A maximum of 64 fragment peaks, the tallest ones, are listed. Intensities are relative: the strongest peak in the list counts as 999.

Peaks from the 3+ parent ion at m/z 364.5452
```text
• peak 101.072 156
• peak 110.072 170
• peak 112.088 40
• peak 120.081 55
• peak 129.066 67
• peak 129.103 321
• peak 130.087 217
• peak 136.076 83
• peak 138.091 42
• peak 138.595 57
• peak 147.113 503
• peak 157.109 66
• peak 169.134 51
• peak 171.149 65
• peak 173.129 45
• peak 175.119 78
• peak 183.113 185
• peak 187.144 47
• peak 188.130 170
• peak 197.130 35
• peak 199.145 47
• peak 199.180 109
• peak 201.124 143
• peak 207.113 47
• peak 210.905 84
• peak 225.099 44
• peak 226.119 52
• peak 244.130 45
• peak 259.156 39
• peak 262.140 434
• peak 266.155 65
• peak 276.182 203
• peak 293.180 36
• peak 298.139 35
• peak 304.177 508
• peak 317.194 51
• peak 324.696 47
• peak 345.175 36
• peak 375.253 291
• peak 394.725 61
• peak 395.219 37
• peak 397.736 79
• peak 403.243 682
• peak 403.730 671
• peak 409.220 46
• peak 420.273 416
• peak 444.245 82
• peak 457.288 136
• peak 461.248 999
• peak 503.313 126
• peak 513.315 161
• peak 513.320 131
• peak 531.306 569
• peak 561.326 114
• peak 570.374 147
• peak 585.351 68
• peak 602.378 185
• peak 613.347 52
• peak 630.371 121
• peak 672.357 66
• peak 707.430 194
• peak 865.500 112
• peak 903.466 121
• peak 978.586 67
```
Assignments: y1 +K (147.113) | y2 +D (262.140) | y5 +VVT (561.326) | y7++ +VQ (394.725) | b2 +RF (304.177) | b3 +V (403.243) | b4 +Q (531.306) | b4++ (266.155) | b5 +V (630.371) | y1-H2O (129.103) | y1-NH3 (130.087) | y2-H2O (244.130) | y3-H2O (345.175) | y4-H2O (444.245) | y6-NH3 (672.357) | b5-NH3 (613.347) | a2 (276.182) | a3 (375.253) | a4 (503.313) | a5 (602.378) | VV-CO internal (171.149) | VT-CO internal (173.129) | VT-H2O internal (183.113) | VV internal (199.145) | VT internal (201.124) | immonium Q (101.072) | immonium R-NH3 (112.088) | immonium F (120.081)
Leading candidate: RFVQVVTDK
Certainty: 0.99
Close rivals: none
Theoretical neutral mass: 1090.6135 Da
Error: +0.3 ppm
Explained intensity: 53%
Backbone bonds with an ion: 6 of 8
Protein's organism: Bacillus subtilis

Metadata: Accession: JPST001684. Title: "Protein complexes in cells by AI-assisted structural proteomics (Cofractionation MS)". Source organism: Bacillus subtilis subsp. subtilis str. 168. B. subtilis 168 cells crosslinked in cell with DSSO or untreated, lysed, native size-exclusion co-fractionation, trypsin digestion, C18 cleanup; label-free LC-MS/MS on Q Exactive HF with Ultimate 3000, 90 min gradient; MaxQuant peak lists. Sample conditions: strain: 168. Digest: trypsin.